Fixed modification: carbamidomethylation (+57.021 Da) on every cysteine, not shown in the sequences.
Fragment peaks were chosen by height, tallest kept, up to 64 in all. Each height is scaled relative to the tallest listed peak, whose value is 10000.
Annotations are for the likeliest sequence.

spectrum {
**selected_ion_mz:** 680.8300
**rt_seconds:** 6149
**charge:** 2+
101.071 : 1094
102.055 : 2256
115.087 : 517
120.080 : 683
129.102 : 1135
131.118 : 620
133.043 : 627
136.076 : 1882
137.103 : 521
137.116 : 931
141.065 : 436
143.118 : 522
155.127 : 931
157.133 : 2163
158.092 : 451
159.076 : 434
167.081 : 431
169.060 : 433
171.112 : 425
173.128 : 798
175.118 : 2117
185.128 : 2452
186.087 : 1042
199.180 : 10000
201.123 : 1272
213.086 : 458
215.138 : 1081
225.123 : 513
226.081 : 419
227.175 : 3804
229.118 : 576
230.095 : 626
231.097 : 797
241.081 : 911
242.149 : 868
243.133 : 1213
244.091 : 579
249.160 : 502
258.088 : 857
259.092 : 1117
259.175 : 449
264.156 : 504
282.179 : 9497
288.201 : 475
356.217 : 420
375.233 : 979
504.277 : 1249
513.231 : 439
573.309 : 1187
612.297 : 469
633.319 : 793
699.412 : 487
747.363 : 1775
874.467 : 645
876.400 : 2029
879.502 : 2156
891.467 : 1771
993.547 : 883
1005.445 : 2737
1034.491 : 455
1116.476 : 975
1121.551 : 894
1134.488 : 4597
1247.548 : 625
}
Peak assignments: 175.118 y1 | 288.201 y2 | 375.233 y3 | 504.277 y4 | 633.319 y5 | 747.363 y6 | 876.400 y7 | 1005.445 y8 | 1134.488 y9 | 227.175 b2 | 356.217 b3 | 158.092 y1-NH3 | 1116.476 y9-H2O | 199.180 a2 | 102.055 imm(E)
Candidate sequences:
  LLEEENQ[Deamidated]ESLR (95%)
Calculated monoisotopic mass: 1359.6518 Da; Share of listed intensity explained: 41%; Bond coverage: 9 of 10; Protein: Nestin (NES, P48681); Residues: 883-893; Precursor neutral mass: 1359.645 Da; Order taken from the database: none

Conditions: Sample source (organism): Homo sapiens. Experimental condition: method: SILAC spike-in standard, Q Exactive LC-MS/MS. Protein cleavage by trypsin. For these spectra the fragmentation method was HCD.